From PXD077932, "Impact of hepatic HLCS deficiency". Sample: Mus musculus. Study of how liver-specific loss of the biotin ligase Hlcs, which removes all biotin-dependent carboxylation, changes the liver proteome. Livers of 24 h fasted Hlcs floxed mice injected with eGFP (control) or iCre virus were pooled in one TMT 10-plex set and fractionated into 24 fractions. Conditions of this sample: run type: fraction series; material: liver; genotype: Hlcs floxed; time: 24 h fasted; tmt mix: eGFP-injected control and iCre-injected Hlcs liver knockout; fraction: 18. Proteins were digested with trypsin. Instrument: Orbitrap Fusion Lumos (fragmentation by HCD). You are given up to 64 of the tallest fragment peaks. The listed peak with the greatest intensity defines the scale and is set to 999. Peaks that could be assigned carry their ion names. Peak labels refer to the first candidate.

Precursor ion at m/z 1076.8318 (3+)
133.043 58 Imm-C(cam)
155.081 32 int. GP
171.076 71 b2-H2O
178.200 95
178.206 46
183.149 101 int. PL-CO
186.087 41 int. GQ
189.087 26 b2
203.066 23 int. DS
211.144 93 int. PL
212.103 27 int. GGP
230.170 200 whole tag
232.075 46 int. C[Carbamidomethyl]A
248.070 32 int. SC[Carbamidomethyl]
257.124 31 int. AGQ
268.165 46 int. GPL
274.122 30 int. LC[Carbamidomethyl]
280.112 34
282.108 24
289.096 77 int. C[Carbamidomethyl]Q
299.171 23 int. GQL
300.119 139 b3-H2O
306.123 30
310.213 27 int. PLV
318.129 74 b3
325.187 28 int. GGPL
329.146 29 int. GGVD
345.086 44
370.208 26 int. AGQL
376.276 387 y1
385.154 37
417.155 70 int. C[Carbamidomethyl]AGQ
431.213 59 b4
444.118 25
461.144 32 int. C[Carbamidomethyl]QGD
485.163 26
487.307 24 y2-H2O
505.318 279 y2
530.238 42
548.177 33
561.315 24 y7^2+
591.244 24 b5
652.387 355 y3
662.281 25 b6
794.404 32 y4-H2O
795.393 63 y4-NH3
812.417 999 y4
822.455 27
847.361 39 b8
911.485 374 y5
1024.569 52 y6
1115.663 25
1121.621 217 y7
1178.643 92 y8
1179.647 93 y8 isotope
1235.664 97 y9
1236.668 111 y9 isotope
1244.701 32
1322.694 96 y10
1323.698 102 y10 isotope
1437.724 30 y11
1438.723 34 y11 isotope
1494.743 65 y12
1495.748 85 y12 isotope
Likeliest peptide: STELC[Carbamidomethyl]AGQLAGGVDSC[Carbamidomethyl]QGDSGGPLVC[Carbamidomethyl]FEK[TMT6plex] (confidence 0.99)
Intensity explained: 91% | Order not shown by the fragments: S1-T2, G7-Q8, L9-Q17